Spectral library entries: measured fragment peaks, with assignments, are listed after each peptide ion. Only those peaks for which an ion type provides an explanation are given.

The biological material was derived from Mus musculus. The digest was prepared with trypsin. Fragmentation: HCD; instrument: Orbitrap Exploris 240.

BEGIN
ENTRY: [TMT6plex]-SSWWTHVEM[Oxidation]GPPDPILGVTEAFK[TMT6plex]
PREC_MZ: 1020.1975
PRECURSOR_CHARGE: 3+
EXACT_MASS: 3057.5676
> 110.0711, 100 imm(H)
> 877.4398, 78 b5
> 980.5602, 71 y7
> 824.4705, 59 y5
> 507.7527, 54 b6++
> 1303.7809, 50 y10
> 310.1393, 49 int(PPD)
> 1014.4987, 46 b6
> 1093.6443, 44 y8
> 376.2753, 43 y1
> 594.3807, 42 y3
> 230.1696, 41 intact tag
> 523.3434, 40 y2
> 776.3923, 35 b4
> 621.8080, 35 b8++
> 807.4614, 24 y13++ 13C
> 723.4229, 23 y4
> 1113.5669, 23 b7
> 590.3131, 23 b3
> 859.4296, 22 b5-H2O
> 557.2874, 22 b7++
> 724.3384, 21 b10++ 13C
> 1242.6088, 20 b8
> 723.8353, 18 b10++
> 498.7473, 17 b6-H2O++
> 986.5018, 17 a6
> 183.1488, 16 int(PI-CO)
> 806.9596, 15 y13++
> 1516.8644, 14 y12 13C
> 923.5399, 14 y6
> 748.3966, 14 a4
> 120.0806, 13 imm(F)
> 695.8269, 13 b9++ 13C
> 367.1606, 13 int(GPPD)
> 211.1437, 12 int(PI)
> 695.3252, 12 b9++
> 1382.6675, 12 b10-CH4SO
> 404.2339, 10 b2
> 772.8634, 10 b11++ 13C
> 155.0812, 10 int(GP)
> 562.3187, 9 a3
> 772.3610, 9 b11++
> 520.2759, 8 int(PPDPI)
> 849.4426, 8 a5
> 1325.6437, 8 b9-CH4SO
> 1515.8583, 8 y12
> 996.4896, 8 b6-H2O
> 317.2018, 7 b1
> 381.2498, 7 int(PILG)
> 1206.7317, 7 y9
> 1085.5691, 7 a7
> 213.0866, 6 int(PD)
> 1446.6631, 5 b10
> 480.3172, 5 int(PILGV)
> 705.4120, 5 y4-H2O
> 237.1340, 5 int(HV)
> 1418.8110, 5 y11
> 324.2276, 4 int(PIL)
> 633.3612, 4 int(PPDPIL)
END
Estimated probability: 0.99

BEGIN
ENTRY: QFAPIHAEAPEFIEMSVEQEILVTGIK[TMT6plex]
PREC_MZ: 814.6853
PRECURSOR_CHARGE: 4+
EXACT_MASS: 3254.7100
> 647.4285, 100 y4
> 546.3810, 90 y3
> 376.2754, 73 y1
> 120.0807, 47 imm(F)
> 746.4966, 44 y5
> 489.3595, 34 y2
> 948.4578, 30 b9-NH3
> 859.5806, 25 y6
> 258.1082, 22 int(EQ)
> 669.8267, 20 b12++
> 1174.5540, 20 b11-NH3
> 965.4840, 19 b9
> 240.0977, 18 int(EQ-H2O)
> 230.1697, 17 intact tag
> 660.8218, 16 b12-H2O++
> 374.1712, 15 int(PEF)
> 587.2874, 15 b11-H2O++
> 227.1025, 14 int(PE)
> 1338.6483, 14 b12
> 596.2925, 14 b11++
> 1191.5790, 13 b11
> 1321.6226, 13 b12-NH3
> 877.4194, 12 b8-NH3
> 791.3914, 11 b14++ 13C
> 790.8903, 11 b14++
> 726.3682, 10 b13++
> 369.1401, 10 int(EQE-H2O)
> 619.3193, 10 int(PIHAEA)
> 781.8843, 9 b14-H2O++
> 110.0712, 9 imm(H)
> 243.1337, 8 int(IE)
> 387.1510, 7 int(EQE)
> 248.1391, 7 a2
> 972.6632, 7 y7
> 1434.7062, 7 b13-NH3
> 276.1338, 7 b2
> 347.1713, 6 b3
> 947.4745, 6 b9-H2O
> 890.9207, 6 b16-H2O++
> 894.4472, 6 b8
> 717.8621, 6 b13-NH3++
> 474.2405, 6 b9-H2O++
> 616.2975, 6 int(PEFIE)
> 717.3613, 5 b13-H2O++
> 201.1232, 5 int(VT)
> 371.1922, 5 int(QEI)
> 1452.7366, 5 b13 13C
> 1451.7341, 5 b13
> 677.3397, 4 b6-NH3
> 1563.7545, 4 b14-NH3
> 876.4354, 4 b8-H2O
> 1320.6370, 4 b12-H2O
> 548.2836, 4 int(PIHAE)
> 229.1177, 4 int(VE)
> 230.1134, 4 int(EQ-CO)
> 438.7210, 4 b8-H2O++
> 765.4048, 3 b7
> 748.3782, 3 b7-NH3
> 316.1503, 3 int(SVE)
> 357.1764, 3 int(VEQ)
> 390.2018, 3 int(EFI)
> 629.4182, 3 y4-H2O
> 215.1388, 3 int(IE-CO)
> 227.1751, 3 int(IL)
> 199.1805, 3 int(IL-CO)
> 728.4871, 3 y5-H2O
> 199.1075, 3 int(PE-CO)
> 486.2208, 3 int(VEQE)
> 694.3649, 3 b6
END
Estimated probability: 0.99

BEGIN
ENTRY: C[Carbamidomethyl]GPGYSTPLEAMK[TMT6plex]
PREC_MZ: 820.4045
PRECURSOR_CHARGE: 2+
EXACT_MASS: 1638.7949
> 917.5318, 100 y6
> 230.1697, 94 intact tag
> 376.2751, 47 y1
> 578.3525, 41 y3
> 707.3942, 35 y4
> 1105.6118, 26 y8
> 507.3159, 23 y2
> 136.0754, 16 imm(Y)
> 1018.5801, 16 y7
> 507.2009, 16 a5
> 372.1330, 11 b4
> 315.1117, 10 b3
> 218.0591, 10 b2
> 318.1441, 10 int(PGY)
> 212.1027, 9 int(GPG)
> 340.1860, 6 int(PLE)
> 411.2232, 5 int(PLEA)
> 344.1377, 5 a4
> 1268.6766, 5 y9
> 133.0427, 4 a1
> 535.1960, 4 b5
> 689.3857, 4 y4-H2O
> 405.1768, 4 int(PGYS)
> 375.1656, 4 int(GPGY)
> 1325.6973, 4 y10
> 459.2689, 3 y6++
END
Estimated probability: 0.99

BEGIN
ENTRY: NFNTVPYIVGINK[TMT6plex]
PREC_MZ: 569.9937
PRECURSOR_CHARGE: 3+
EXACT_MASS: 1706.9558
> 490.3187, 100 y2
> 660.4240, 57 y4
> 230.1700, 39 intact tag
> 376.2758, 31 y1
> 759.4923, 22 y5
> 120.0807, 18 imm(F)
> 136.0757, 18 imm(Y)
> 459.1986, 16 b4-H2O
> 558.2668, 15 b5-H2O
> 234.1236, 15 a2
> 603.4030, 14 y3
> 262.1182, 13 b2
> 374.2072, 9 int(PYI)
> 477.2088, 8 b4
> 473.2959, 7 y2-NH3
> 576.2773, 7 b5
> 297.1554, 5 int(NTV-H2O)
> 1132.6925, 4 y8
> 376.1617, 3 b3
> 872.5778, 3 y6
> 245.0921, 3 b2-NH3
> 643.3986, 3 y4-NH3
> 315.1664, 2 int(NTV)
END
Estimated probability: 0.99

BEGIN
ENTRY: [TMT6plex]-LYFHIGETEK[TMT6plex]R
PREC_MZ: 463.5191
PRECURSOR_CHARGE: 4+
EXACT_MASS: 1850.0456
> 110.0712, 100 imm(H)
> 474.7692, 36 y6++
> 653.3859, 34 b3
> 230.1698, 33 intact tag
> 175.1188, 32 y1
> 531.3115, 27 y7++
> 506.3179, 25 b2
> 120.0807, 24 imm(F)
> 136.0757, 15 imm(Y)
> 343.2540, 13 b1
> 266.6918, 8 y2++
> 625.3898, 6 a3
> 661.4209, 5 y3
> 599.8386, 5 y8++
> 315.2588, 5 a1
> 478.3222, 4 a2
> 400.2285, 4 y8+++
> 395.7249, 4 b4++
> 158.0919, 4 y1-NH3
> 112.0865, 3 imm(R-NH3)
> 381.7374, 3 y4++
> 522.3036, 2 y7-H2O++
END
Estimated probability: 0.99